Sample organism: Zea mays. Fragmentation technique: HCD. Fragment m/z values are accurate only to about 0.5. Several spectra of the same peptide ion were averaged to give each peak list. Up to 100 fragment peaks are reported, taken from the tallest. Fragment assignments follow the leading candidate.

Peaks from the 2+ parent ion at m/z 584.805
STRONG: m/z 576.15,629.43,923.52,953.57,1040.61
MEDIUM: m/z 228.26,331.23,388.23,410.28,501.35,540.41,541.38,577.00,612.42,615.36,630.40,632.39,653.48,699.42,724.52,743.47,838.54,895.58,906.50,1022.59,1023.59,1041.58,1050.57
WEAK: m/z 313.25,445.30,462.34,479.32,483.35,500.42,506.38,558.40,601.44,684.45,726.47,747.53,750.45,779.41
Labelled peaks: y2-H2O+ at 228.26; b3-H2O+ at 313.25; b3+ at 331.23; b4+ at 445.30; b8++ at 462.34; y4+ at 540.41; y4+ M+1 at 541.38; precursor-H2O++ at 576.15; a6+ at 601.44; b6-NH3+ at 612.42; b6+ at 629.43; b6+ M+1 at 630.40; y5+ at 653.48; y6+ at 724.52; b7-NH3+ at 743.47; y7+ at 838.54; b8-NH3+ at 906.50; b8+ at 923.52; y8+ at 953.57; b9+ at 1022.59; y9+ at 1040.61; y9+ M+1 at 1041.58
Match: KSDNALMYVK
ID confidence: very strong, 99%
Alternatives: none close
Mods: none
Monoisotopic mass: 1167.5958 Da
Bond coverage: 8 of 9
Order not shown by the fragments: M7-Y8